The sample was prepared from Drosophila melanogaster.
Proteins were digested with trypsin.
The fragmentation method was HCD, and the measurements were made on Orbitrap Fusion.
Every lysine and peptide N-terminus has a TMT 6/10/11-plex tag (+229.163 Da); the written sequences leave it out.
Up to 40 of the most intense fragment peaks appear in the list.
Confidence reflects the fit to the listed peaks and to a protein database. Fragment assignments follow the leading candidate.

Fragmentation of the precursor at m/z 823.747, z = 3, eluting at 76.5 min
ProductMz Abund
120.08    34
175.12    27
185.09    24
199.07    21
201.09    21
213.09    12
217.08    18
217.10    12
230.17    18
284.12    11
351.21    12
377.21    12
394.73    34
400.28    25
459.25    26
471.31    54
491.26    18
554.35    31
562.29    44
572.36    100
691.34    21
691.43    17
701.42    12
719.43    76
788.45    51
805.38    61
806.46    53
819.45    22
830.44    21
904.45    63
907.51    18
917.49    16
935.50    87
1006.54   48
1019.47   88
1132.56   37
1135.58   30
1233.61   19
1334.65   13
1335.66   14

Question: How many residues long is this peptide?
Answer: It contains 21 residues.

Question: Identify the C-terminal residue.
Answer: R (arginine).

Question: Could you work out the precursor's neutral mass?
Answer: Result 2468.219 Da; calc: (m/z − 1.00728) × 3.

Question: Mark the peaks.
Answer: [(175.12, "y(1) +R"), (377.21, "y(3) +TT"), (491.26, "y(4) +N"), (562.29, "y(5) +A"), (691.34, "y(6) +E"), (805.38, "y(7) +N"), (904.45, "y(8) +V"), (1019.47, "y(9) +D"), (1132.56, "y(10) +L"), (1233.61, "y(11) +T"), (1334.65, "y(12) +T"), (400.28, "b(2) +GL"), (471.31, "b(3) +A"), (572.36, "b(4) +T"), (719.43, "b(5) +F"), (806.46, "b(6) +S"), (935.50, "b(7) +E"), (1006.54, "b(8) +A"), (1135.58, "b(9) +E"), (554.35, "b(4)-H2O"), (701.42, "b(5)-H2O"), (788.45, "b(6)-H2O"), (917.49, "b(7)-H2O"), (691.43, "a(5)"), (907.51, "a(7)"), (199.07, "int(SE-H2O)"), (201.09, "int(EA)"), (217.08, "int(SE)"), (120.08, "immonium F"), (230.17, "tag ion"), (1335.66, "y(12) M+1")]

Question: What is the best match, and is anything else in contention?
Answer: GLATFSEAETTLDVNEANTTR
Probability correct: 0.99
Lower-ranked matches: -

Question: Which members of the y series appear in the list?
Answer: y1, y3, y4, y5, y6, y7, y8, y9, y10, y11 and y12.

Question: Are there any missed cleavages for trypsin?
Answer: No missed sites.

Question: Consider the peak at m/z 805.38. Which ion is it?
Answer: At m/z 805.38: y(7), corresponding to the last 7 residues (NEANTTR), charge 1+.